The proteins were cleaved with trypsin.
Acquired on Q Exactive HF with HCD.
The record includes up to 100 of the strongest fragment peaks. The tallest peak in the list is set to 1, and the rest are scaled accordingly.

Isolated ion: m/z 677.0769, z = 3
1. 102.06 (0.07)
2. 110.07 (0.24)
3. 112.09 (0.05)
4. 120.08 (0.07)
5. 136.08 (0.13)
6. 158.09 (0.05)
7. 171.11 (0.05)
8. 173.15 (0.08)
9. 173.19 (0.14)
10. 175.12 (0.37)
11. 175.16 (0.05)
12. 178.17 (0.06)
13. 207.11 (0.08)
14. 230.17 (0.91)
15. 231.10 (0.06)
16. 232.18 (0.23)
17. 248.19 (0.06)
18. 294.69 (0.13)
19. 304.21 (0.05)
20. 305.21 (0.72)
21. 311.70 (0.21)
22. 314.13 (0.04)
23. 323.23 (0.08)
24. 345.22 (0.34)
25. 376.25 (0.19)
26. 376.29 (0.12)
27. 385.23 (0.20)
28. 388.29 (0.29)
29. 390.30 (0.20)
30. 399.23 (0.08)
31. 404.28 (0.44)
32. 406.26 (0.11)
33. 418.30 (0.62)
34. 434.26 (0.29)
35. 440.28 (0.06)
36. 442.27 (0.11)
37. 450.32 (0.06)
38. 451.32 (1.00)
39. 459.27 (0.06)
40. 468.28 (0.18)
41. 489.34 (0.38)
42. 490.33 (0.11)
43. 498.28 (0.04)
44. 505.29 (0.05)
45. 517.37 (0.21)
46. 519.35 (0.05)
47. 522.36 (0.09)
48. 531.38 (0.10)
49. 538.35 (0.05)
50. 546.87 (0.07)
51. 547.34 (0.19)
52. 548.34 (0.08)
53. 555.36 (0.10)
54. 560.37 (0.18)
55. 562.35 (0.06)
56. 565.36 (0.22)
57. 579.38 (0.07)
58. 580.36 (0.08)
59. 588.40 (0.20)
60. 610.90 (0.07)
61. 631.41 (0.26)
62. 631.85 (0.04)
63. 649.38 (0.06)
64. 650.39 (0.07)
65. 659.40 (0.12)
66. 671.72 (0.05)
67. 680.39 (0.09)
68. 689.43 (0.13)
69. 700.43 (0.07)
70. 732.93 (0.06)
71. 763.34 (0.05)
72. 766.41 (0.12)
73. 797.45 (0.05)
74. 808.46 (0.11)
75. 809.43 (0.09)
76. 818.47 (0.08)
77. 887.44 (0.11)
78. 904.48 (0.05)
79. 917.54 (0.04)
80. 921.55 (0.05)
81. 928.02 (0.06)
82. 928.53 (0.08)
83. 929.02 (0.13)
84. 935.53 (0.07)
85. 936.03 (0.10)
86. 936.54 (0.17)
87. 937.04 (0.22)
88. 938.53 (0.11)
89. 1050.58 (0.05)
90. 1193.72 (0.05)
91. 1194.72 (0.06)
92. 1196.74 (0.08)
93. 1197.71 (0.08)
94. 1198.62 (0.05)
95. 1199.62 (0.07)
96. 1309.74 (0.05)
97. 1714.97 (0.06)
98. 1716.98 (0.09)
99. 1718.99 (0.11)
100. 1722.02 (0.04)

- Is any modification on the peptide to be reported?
  Yes. Modification entry: a TMTpro tag on the N-terminus, a TMTpro tag on K2 and a TMTpro tag on K9.

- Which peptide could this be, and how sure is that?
    [+304.2071]-LK[+304.2071]ELQEDNK[+304.2071]	firm, 98%

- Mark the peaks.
  102.06 -> immonium E | 305.21 -> cleaved tag | 390.30 -> a_1 | 418.30 -> b_1 | 451.32 -> y_1 | 490.33 -> b_3++ | 538.35 -> b_4-NH3++ | 546.87 -> b_4++ | 548.34 -> y_2-NH3 | 565.36 -> y_2 | 610.90 -> b_5++ | 680.39 -> y_3 | 732.93 -> b_7++ | 797.45 -> y_8-H2O++ | 809.43 -> y_4 | 1050.58 -> y_6

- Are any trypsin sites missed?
  Cleavage did not occur after K2; the total is 1.

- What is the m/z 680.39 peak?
  What appears at m/z 680.39 is y_3, namely the last 3 residues (DNK), charge 1+.